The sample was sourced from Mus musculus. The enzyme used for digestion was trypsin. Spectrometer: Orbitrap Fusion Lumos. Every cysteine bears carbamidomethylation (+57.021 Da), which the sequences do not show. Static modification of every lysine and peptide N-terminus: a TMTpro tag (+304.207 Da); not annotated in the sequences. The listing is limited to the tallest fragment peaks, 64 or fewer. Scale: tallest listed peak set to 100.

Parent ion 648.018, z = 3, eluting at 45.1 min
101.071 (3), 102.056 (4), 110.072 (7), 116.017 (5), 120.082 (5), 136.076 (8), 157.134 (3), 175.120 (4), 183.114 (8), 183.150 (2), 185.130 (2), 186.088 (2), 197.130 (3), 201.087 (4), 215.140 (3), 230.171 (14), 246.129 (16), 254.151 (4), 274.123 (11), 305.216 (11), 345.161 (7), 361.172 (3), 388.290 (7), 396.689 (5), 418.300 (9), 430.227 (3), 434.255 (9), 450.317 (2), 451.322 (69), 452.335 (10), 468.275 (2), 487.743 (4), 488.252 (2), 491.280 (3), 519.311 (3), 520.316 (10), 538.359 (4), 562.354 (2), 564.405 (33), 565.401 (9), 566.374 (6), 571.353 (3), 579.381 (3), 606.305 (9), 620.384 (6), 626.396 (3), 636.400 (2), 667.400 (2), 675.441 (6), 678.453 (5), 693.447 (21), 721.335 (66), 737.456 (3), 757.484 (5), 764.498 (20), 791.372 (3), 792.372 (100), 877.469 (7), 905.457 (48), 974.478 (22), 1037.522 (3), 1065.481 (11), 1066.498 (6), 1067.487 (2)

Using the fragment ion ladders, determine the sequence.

The precursor at m/z 648.018 with charge 3+ has a neutral mass of 1941.032 Da.

Reading the y ions from the C-terminus, with water plus a proton (19.018) as the start:
y1 451.322: +432.304 = K(+304.21)
y2 564.405: +113.083 = L/I
y3 693.447: +129.042 = E
MH+ - last y ion: 1248.59 = a stretch that the mass alone does not identify

b series, read from the N-terminus, beginning at a proton (1.007):
b1 434.255: +433.248 = E with the terminal +304.21
b2 491.280: +57.025 = G
b3 606.305: +115.025 = D
b4 721.335: +115.030 = D
b5 792.372: +71.037 = A
b6 905.457: +113.085 = L/I
b7 1065.481: +160.024 = C(+57.02)

Across the two ladders, b 1065.481 to the complement of y 693.447: 184.12 = possibly A + L/I (order not shown)

Result: EGDDALC[184.12]ELK, incomplete where a mass is shown. Any L could be I.

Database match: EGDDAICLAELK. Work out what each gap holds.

- LA: calculated 184.121, observed 184.12
Its calculated mass is 1941.037 Da, and the precursor gives 1941.032.

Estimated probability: 90%
Identified fragments:
102.056	immonium E
157.134	int(AI-CO)
185.130	int(AI)
201.087	int(AE)
246.129	int(IC-CO)
274.123	int(IC)
305.216	whole tag
345.161	int(AIC)
434.255	b1
451.322	y1
491.280	b2
519.311	y6^2
564.405	y2
606.305	b3
675.441	y3-H2O
693.447	y3
721.335	b4
792.372	b5
905.457	b6
1065.481	b7